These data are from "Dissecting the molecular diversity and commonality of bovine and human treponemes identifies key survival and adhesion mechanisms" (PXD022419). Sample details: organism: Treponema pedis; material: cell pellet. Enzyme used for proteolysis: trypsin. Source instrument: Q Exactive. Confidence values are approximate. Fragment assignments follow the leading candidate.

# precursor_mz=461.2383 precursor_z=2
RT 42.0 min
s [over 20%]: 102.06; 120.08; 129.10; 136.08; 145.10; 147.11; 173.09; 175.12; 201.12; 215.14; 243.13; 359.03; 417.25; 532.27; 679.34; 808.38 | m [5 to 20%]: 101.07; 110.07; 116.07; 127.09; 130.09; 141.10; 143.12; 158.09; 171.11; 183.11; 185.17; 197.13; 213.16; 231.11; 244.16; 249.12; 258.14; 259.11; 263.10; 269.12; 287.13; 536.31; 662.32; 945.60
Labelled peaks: 175.12: y1 +R, 417.25: y3 +IE, 532.27: y4 +D, 679.34: y5 +F, 808.38: y6 +E, 243.13: b2 +LE, 158.09: y1-NH3, 287.13: y2-NH3, 215.14: a2, 263.10: internal-FD, 102.06: imm E, 120.08: imm F
Proposed sequence: LEFDIER
Estimated probability: 0.99
PTMs: none
Chemical formula: C41H64N10O14
Monoisotopic mass: 920.4603 Da
Precursor mass error: +1.8 ppm
Matched intensity: 59%
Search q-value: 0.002
Measured neutral mass: 920.462 Da
Order not fixed by the main ion series: I5-E6